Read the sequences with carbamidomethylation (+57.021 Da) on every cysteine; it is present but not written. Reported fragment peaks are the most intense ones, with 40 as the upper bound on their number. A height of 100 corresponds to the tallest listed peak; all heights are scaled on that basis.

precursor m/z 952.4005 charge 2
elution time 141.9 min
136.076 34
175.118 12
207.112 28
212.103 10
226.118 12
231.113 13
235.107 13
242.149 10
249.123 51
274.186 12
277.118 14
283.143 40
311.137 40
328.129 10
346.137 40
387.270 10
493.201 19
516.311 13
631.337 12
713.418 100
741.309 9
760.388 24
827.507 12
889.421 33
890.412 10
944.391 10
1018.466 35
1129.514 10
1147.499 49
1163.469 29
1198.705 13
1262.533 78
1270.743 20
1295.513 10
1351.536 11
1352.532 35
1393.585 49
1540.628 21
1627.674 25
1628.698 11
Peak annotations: 274.186 y2+ +RV, 387.270 y3+ +I, 516.311 y4+ +E, 631.337 y5+ +D, 760.388 y6+ +E, 889.421 y7+ +E, 1018.466 y8+ +E, 1147.499 y9+ +E, 1262.533 y10+ +D, 1393.585 y11+ +M, 1540.628 y12+ +F, 1627.674 y13+ +S, 277.118 b2+ +EF, 346.137 b3-H2O+, 249.123 a2+, 207.112 FS-CO internal, 235.107 FS internal
Call: EFSFMDEEEEDEIRV (confidence 99%)
Precursor mass error: +1.8 ppm; Backbone bonds with an ion: 12 of 14; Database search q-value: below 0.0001; Order not fixed by the main ion series: E1-F2, R14-V15

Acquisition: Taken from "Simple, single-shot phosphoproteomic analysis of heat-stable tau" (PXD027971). Organisms in this study: Macaca mulatta and Rattus norvegicus. The protease used was trypsin. The instrument used was Q Exactive.